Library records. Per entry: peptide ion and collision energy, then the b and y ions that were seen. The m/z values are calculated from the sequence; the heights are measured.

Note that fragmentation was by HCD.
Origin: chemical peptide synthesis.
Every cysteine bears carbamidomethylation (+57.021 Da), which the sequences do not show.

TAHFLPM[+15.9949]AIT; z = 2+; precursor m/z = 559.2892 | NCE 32
120.066 120 y1
173.092 11 b2
233.150 142 y2
285.655 5 b5^2
304.187 7 y3
310.151 138 b3
334.182 517 b6^2
407.699 963 b7^2
443.218 655 b8^2
457.219 274 b4
499.760 23 b9^2
548.275 74 y5
570.303 764 b5
667.356 48 b6
814.392 409 b7
885.429 999 b8
998.513 28 b9

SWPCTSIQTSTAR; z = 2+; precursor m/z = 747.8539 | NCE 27
175.119 54 y1
274.119 81 b2
535.283 18 y5
611.298 999 y11^2
663.342 48 y6
776.426 16 y7
863.458 48 y8
964.506 95 y9
1124.536 51 y10
1221.589 170 y11
1249.552 11 b11

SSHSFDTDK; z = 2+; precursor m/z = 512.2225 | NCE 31
147.113 321 y1
175.071 67 b2
262.140 172 y2
312.130 222 b3
363.187 360 y3
399.162 123 b4
425.190 999 y7^2
468.707 233 y8^2
478.214 102 y4
546.231 31 b5
625.283 188 y5
661.258 158 b6
712.315 769 y6
762.305 34 b7
849.374 157 y7
877.332 102 b8